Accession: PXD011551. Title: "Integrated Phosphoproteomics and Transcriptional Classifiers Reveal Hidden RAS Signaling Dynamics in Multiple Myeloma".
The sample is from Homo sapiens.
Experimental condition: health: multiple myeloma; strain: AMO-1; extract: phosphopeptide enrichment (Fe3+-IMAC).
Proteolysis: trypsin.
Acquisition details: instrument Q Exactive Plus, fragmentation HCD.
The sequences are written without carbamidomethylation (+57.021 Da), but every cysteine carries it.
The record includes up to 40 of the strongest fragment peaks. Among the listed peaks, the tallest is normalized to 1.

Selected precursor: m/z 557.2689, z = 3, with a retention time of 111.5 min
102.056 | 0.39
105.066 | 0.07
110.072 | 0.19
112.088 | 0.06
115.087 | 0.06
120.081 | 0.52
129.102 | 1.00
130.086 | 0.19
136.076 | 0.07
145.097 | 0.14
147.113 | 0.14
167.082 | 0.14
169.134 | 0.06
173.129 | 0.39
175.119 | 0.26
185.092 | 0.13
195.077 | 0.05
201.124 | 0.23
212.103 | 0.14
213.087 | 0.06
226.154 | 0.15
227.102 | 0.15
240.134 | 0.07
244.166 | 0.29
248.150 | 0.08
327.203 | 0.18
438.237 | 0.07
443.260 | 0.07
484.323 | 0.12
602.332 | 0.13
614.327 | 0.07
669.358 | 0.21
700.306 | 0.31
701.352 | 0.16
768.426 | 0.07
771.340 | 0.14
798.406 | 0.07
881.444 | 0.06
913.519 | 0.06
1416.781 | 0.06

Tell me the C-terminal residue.
Lysine, written K.

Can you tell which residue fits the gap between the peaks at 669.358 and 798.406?
The step is 129.048; glutamate (E) has residue mass 129.043 and matches it.

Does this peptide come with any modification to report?
Yes, the peptide bears phosphorylation on T12.

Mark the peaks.
immonium E at 102.056, immonium F at 120.081, y1-H2O at 129.102, y1-NH3 at 130.086, y1 at 147.113, y2-H2O at 226.154, y2 at 244.166, y3-H3PO4 at 327.203, b4 at 443.260, y5-H3PO4 at 602.332, b6 at 669.358, y5 at 700.306, y6 at 771.340, b7 at 798.406, b8-H2O at 881.444

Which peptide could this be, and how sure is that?
KLNSPEETAFQT(ph)PK, very high

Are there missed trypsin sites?
1, on the C-terminal side of K1.

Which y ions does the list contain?
y1, y2, y5 and y6.

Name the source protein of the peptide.
Nucleoporin NDC1 (NDC1, Q9BTX1), residues 403 to 416.